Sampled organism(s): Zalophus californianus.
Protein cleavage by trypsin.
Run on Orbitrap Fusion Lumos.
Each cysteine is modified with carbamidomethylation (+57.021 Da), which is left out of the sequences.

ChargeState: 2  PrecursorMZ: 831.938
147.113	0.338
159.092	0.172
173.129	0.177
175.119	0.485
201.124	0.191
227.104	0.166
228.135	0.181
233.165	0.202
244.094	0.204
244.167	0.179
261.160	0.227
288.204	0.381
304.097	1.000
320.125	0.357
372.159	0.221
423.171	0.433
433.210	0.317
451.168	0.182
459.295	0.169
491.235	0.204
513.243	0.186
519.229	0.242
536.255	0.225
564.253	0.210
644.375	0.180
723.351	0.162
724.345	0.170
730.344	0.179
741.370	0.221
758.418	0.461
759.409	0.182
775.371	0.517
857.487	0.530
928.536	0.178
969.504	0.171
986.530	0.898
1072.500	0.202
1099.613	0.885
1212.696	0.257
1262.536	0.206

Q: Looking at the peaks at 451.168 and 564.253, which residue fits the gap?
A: The residue mass of leucine or isoleucine (L/I) is 113.084, which matches the gap of 113.085.

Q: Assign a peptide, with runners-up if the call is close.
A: MGDFLIEVNGQNVVK (fairly high)

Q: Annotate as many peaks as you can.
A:
  147.11 y1+
  233.17 internal FL-CO
  261.16 internal FL
  304.10 b3+
  320.13 internal GDF
  423.17 a4+
  433.21 internal GDFL
  451.17 b4+
  459.30 y4+
  536.26 a5+
  564.25 b5+
  644.38 y6+
  758.42 y7+
  857.49 y8+
  969.50 y9-NH3+
  986.53 y9+
  1099.61 y10+
  1212.70 y11+

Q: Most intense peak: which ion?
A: m/z: 304.097 | Ion: b3+ | Description: the first 3 residues (MGD), charge 1+

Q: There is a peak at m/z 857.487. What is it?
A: The ion y8+ accounts for m/z 857.487: the last 8 residues (VNGQNVVK), charge 1+.